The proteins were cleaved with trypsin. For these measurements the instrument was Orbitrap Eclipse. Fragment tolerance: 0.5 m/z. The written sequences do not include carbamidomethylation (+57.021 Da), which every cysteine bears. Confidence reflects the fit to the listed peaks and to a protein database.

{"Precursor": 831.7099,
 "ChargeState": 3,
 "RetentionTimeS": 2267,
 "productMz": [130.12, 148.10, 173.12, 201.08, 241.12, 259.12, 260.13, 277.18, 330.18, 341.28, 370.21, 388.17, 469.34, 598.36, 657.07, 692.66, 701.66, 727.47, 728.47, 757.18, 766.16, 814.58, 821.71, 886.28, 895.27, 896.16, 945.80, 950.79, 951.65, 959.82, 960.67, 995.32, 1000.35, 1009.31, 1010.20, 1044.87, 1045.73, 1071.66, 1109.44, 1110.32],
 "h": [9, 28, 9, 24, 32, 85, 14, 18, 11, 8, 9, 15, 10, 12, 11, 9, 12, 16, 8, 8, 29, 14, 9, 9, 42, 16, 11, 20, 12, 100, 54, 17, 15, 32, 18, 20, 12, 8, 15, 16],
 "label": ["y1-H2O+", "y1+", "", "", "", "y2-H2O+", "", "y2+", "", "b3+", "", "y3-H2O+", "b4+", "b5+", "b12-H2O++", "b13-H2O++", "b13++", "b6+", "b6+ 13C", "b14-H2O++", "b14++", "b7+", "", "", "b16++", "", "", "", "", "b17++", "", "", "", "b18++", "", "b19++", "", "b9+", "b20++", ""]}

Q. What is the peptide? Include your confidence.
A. RAIQEESKESATAEEEEVAEEE 99%

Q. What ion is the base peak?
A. m/z 959.82 is b17++: the first 17 residues (RAIQEESKESATAEEEE), charge 2+.

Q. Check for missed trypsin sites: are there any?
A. Cleavage was missed after R1 and K8, for a total of 2.

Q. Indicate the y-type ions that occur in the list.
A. y1 and y2.